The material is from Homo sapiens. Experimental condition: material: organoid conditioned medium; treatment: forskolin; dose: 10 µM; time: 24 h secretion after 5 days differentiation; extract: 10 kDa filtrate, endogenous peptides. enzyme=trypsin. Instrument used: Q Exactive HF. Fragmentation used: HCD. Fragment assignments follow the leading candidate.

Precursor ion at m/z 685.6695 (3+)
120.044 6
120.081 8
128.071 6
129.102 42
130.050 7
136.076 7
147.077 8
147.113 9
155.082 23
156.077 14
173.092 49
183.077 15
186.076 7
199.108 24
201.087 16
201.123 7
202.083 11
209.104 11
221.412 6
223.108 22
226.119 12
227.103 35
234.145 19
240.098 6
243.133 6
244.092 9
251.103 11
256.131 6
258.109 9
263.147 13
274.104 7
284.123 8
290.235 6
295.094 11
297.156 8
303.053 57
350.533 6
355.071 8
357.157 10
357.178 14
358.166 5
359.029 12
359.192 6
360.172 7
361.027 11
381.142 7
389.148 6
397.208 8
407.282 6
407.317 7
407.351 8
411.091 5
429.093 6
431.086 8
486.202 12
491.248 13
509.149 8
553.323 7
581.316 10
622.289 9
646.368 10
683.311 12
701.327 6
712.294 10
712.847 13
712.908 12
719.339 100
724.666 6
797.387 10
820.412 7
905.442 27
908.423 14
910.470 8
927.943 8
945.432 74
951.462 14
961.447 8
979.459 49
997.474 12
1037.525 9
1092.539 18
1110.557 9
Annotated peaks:
147.113	y1 +K
234.145	y2 +S
491.248	y4 +QE
622.289	y5 +M
719.339	y6 +P
360.172	y6++
945.432	y8 +PE
927.943	y17++
201.087	b2 +EA
701.327	b7
997.474	b10 +PQA
1110.557	b11 +L
129.102	y1-H2O
183.077	b2-H2O
284.123	b3-H2O
683.311	b7-H2O
908.423	b9-H2O
979.459	b10-H2O
1092.539	b11-H2O
173.092	a2
244.092	int. DGA
274.104	int. TDG
297.156	int. PQA
357.157	int. PMQ
389.148	int. MQE
486.202	int. EPMQ
712.294	int. PEPMQE
Candidate: EATDGARPQALPEPMQESK
Assignment confidence: 0.99
Elemental formula: C85H139N25O32S | Monoisotopic mass: 2053.9739 Da | Precursor error: +6.2 ppm | Cleavages seen: 9 of 18 | From protein: Chromogranin-A (CHGA, P10645) | Location: 144-162 | Organism: Homo sapiens | Residues whose order the peaks leave open: E1-A2, T3-R7, P8-A10, P12-E13, Q16-E17